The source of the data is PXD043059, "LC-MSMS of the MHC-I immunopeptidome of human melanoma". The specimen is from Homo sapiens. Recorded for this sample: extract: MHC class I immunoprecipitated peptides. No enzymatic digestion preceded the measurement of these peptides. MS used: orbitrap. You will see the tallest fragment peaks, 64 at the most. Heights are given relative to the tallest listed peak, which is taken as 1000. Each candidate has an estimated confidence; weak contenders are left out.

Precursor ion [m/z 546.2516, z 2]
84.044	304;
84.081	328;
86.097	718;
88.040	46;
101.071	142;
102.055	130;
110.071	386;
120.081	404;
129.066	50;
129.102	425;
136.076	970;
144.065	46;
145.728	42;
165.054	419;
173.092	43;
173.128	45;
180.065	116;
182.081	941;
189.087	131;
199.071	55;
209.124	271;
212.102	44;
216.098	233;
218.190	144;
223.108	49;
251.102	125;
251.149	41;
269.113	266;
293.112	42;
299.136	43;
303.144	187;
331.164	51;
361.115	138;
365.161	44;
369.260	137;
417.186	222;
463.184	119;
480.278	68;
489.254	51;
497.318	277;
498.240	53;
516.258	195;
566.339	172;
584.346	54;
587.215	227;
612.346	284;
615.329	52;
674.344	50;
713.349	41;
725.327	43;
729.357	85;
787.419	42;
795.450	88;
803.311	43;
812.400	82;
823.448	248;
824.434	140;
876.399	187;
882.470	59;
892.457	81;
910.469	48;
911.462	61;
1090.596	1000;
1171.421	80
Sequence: SQM[Oxidation]NVVNHF (very strong)
Mods: oxidation on M3 | Molecular formula: C46H70N14O15S | Monoisotopic mass: 1090.4866 Da | Explained intensity: 22% | Bond coverage: 6 of 8 | Neutral mass: 1090.489 Da
Marked peaks: y_2 (303.14) | y_3 (417.19) | y_4 (516.26) | y_5 (615.33) | y_6 (729.36) | y_7 (876.40) | b_2 (216.10) | y_7-CH4SO (812.40) | b_2-NH3 (199.07) | b_3-CH4SO (299.14) | Q-NH3 immonium (84.04) | Q immonium (101.07) | H immonium (110.07) | F immonium (120.08)